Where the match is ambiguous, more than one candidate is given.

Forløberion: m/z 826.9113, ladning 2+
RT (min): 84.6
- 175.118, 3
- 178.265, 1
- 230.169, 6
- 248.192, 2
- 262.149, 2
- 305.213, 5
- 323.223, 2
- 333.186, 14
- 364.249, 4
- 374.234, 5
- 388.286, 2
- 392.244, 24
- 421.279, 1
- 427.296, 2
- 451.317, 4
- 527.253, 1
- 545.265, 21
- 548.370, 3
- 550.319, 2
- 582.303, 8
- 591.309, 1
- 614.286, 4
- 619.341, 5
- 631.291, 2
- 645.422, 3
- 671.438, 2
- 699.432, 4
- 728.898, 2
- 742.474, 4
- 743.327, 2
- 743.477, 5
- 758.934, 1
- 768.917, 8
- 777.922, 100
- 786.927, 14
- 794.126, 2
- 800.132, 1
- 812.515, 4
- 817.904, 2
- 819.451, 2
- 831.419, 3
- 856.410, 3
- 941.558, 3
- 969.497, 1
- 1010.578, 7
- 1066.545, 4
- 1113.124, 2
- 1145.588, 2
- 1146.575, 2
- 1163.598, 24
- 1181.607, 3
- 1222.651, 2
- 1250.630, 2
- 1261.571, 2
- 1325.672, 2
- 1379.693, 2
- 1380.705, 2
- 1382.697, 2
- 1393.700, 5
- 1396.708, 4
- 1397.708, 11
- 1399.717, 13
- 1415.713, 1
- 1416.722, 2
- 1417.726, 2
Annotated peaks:
175.12,y(1)
262.15,y(2)
333.19,y(3)
545.27,y(5)
1261.57,y(11)
631.29,y(11)++
392.24,b(1)
699.43,b(4)
812.52,b(5)
941.56,b(6)
527.25,y(5)-H2O
614.29,y(6)-H3PO4
743.33,y(7)-H3PO4
856.41,y(8)-H3PO4
969.50,y(9)-H3PO4
1066.55,y(10)-H3PO4
1163.60,y(11)-H3PO4
582.30,y(11)-H3PO4++
1010.58,b(7)-H3PO4
1222.65,b(9)-H3PO4
364.25,a(1)
671.44,a(4)
777.92,precursor-H3PO4++
817.90,precursor-H2O++
421.28,internal-PPLL
550.32,internal-PPLLE
305.21,intact tag
Possible sequences:
1. (tmtpro)-SPPLLES(ph)PDASR (confidence 99%)
Theoretical neutral mass: 1651.8143 Da
Error: -3.8 ppm
Intensity explained: 65%
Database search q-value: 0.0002
Precursor neutral mass: 1651.808 Da
Stretches of unproven order: P2-L4, P8-D9

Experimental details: Experimental condition: fraction: 5. Protein digestion was performed with trypsin. Frag. method: HCD.